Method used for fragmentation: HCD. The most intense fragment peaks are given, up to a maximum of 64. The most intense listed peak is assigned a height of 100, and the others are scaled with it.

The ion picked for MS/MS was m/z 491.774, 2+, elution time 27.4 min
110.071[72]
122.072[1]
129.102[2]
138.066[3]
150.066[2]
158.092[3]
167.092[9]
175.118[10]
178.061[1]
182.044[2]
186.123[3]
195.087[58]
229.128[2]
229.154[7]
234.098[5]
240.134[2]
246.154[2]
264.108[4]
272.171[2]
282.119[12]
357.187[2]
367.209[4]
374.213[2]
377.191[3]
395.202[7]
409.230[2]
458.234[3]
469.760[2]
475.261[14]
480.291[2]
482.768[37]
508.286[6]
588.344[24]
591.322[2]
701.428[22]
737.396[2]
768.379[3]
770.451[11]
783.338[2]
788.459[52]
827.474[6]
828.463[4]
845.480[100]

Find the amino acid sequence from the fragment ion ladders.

Taking the precursor at m/z 491.774 with its charge of 2+, we get a neutral mass of 981.533 Da.

Take water plus a proton (19.018) as the start and read the y series from the C-terminus:
y1 175.118: +156.100 = R
y2 246.154: +71.036 = A
y3 374.213: +128.059 = Q
y4 475.261: +101.048 = T
y5 588.344: +113.083 = L/I
y6 701.428: +113.084 = L/I
y7 788.459: +87.031 = S
y8 845.480: +57.021 = G
Final y -> MH+: 137.06 = H

b ladder from the N-terminus, baseline proton = 1.007:
b2 195.087: +194.080 = a gap that may be G + H (this step gives no order)
b3 282.119: +87.032 = S
b4 395.202: +113.083 = L/I
b5 508.286: +113.084 = L/I
b7 737.396: +229.110 = a gap that may be Q + T (this step gives no order)
Whole peptide (MH+, less water) minus the last b ion: 227.13 = a gap that may be A + R, or L/I + N, or Q + V (this step gives no order)

Match: HGSIITQAR, calculated mass 981.536 Da. Note that the steps do not separate L from I.

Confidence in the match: 0.99
Ion assignments: 110.071 (imm. H); 158.092 (y1-NH3+); 167.092 (a2+); 175.118 (y1+); 195.087 (b2+); 229.128 (y2-NH3+); 246.154 (y2+); 264.108 (b3-H2O+); 282.119 (b3+); 357.187 (y3-NH3+); 367.209 (a4+); 374.213 (y3+); 377.191 (b4-H2O+); 395.202 (b4+); 458.234 (y4-NH3+); 475.261 (y4+); 480.291 (a5+); 482.768 (precursor-H2O++); 508.286 (b5+); 588.344 (y5+); 591.322 (b6-H2O+); 701.428 (y6+); 737.396 (b7+); 770.451 (y7-H2O+); 788.459 (y7+); 827.474 (y8-H2O+); 845.480 (y8+)